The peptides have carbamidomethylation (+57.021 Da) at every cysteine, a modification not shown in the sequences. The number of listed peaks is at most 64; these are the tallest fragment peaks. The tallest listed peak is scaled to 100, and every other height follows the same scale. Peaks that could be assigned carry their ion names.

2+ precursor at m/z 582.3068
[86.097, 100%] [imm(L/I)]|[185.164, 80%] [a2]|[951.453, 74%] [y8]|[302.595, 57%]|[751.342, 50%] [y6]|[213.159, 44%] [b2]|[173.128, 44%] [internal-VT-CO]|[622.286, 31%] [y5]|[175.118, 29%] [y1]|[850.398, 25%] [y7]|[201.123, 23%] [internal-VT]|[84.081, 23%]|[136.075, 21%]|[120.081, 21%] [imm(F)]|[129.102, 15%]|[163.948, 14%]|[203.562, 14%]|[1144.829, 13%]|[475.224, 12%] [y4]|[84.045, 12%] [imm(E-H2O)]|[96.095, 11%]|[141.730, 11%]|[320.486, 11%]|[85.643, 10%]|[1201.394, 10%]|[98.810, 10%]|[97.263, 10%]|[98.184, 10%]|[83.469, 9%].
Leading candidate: IVTVEFGNER (very high)
Modified residues: none
Molecular formula: C51H82N14O17
Error: +0.7 ppm
Matched intensity: 69%
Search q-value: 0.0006
Protein: dihydroneopterin aldolase (ASPBRDRAFT_125285, A0A1L9UK33)
Taxon: Aspergillus brasiliensis

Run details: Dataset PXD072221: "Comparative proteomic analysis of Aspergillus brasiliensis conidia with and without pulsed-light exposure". The origin of the sample is Aspergillus brasiliensis CBS 101740. enzyme=trypsin. Analysis was carried out on Q Exactive HF.